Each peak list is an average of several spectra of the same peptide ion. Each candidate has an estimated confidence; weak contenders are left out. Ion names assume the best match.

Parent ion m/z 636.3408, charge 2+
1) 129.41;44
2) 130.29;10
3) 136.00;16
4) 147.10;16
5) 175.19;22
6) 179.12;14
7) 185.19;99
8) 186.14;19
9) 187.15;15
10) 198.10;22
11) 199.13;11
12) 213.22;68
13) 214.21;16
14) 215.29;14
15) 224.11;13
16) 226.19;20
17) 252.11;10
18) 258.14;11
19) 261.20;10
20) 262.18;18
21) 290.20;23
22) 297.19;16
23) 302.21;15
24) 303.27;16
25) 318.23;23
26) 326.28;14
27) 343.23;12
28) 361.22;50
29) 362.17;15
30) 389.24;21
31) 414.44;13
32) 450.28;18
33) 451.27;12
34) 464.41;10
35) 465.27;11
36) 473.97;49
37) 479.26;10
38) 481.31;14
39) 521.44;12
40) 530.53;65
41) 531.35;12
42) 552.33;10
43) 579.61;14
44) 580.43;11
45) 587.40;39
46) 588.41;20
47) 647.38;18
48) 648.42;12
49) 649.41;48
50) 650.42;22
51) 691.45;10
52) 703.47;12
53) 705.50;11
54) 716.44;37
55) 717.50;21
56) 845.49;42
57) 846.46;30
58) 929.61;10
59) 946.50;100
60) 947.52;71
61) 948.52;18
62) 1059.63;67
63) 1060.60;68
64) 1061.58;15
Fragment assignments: y1+ +R (175.19) | y2+ +Q (303.27) | y3+ +F (450.28) | y4+ +H (587.40) | y5+ +E (716.44) | y6+ +E (845.49) | y7+ +T (946.50) | y7++ (473.97) | y8+ +I (1059.63) | y8++ (530.53) | b2+ +LV (213.22) | b3+ +I (326.28) | a2+ (185.19) | y4+ M+1 (588.41) | y5+ M+1 (717.50) | y7+ M+1 (947.52)
Candidate sequences: {"LVITEEHFQR": 0.99}
Modifications: none
Molecular formula: C57H90N16O17
Calculated mass: 1270.6670 Da
Order not shown by the fragments: L1-V2

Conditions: The origin of the sample is Zea mays. MS/MS fragmentation: HCD. Fragment tolerance: 0.5 m/z.